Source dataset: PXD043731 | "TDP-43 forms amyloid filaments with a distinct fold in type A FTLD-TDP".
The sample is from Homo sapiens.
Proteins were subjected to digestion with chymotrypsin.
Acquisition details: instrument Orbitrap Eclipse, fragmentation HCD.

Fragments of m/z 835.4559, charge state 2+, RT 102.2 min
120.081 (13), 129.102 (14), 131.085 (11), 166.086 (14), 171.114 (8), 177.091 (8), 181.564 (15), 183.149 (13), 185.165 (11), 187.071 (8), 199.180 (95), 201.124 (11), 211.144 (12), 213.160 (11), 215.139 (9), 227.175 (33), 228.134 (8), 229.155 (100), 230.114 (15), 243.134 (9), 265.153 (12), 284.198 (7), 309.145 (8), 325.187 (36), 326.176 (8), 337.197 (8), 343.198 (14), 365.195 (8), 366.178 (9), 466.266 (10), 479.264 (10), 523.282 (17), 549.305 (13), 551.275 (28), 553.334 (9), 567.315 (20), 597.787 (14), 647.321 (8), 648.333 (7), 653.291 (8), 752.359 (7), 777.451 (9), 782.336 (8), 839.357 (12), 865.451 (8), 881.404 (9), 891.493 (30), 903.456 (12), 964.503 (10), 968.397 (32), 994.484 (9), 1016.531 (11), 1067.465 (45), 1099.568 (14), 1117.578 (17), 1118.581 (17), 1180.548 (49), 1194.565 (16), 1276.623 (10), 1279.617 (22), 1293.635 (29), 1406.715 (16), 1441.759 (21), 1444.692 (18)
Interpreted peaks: 229.155 is y2 | 325.187 is y3-18 | 551.275 is b5 | 1441.759 is b14 | 567.315 is internal PPTGIT | 1118.581 is b11+i | 523.282 is a5 | 1117.578 is b11 | 343.198 is y3 | 1099.568 is b11-18 | 211.144 is y2-18 | 903.456 is b9 | 1016.531 is b10 | 466.266 is internal PPTGI | 553.334 is y5 | 228.134 is b3 | 171.114 is b2 | 365.195 is b4 | 337.197 is a4
Interpretation: LGGHWPPTGITPLNPL
Match confidence: very high
Mods: none
Theoretical neutral mass: 1668.8988 Da
Precursor error: -0.9 ppm
Share of listed intensity explained: 33%
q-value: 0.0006
Source protein: Cytochrome c oxidase subunit 3 (MT-CO3, P00414)
Residues: 112-127
Protein's organism: Homo sapiens
Peptide ends: one end was not made by the enzyme